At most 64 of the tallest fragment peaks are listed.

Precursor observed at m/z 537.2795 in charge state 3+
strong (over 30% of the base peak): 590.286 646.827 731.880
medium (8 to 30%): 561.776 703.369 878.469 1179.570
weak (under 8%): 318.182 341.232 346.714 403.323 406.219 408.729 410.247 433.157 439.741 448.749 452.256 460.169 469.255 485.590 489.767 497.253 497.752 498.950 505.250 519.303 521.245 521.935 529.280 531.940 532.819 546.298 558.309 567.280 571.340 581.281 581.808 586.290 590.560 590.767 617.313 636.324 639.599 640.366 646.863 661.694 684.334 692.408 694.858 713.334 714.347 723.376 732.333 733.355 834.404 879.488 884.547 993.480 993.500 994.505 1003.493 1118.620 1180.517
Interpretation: FGLLGEDGEKT(fo)FLR
Chance of being right: 85%
Chemical formula: C73H112N18O23
Error: +1.2 ppm
Matched intensity: 76%
Bonds covered: 8 of 13
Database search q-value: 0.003
Order taken from the database: G8-E9, K10-R14
Peaks accounted for: b3 at 318.182; y7^2 at 439.741; y8^2 at 497.253; y8^2+i at 497.752; y4-18 at 546.298; y9^2 at 561.776; y10-18^2 at 581.281; y10^2 at 590.286; y11^2 at 646.827; y5 at 692.408; y12-17^2 at 694.858; y12^2 at 703.369; b7-18 at 714.347; y13^2 at 731.880; y7 at 878.469; y8 at 993.500; y8+i at 994.505; y10 at 1179.570

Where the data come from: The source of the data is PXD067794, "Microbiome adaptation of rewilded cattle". This sample is of Bos taurus origin. Protease: trypsin. MS/MS acquired on timsTOF Pro.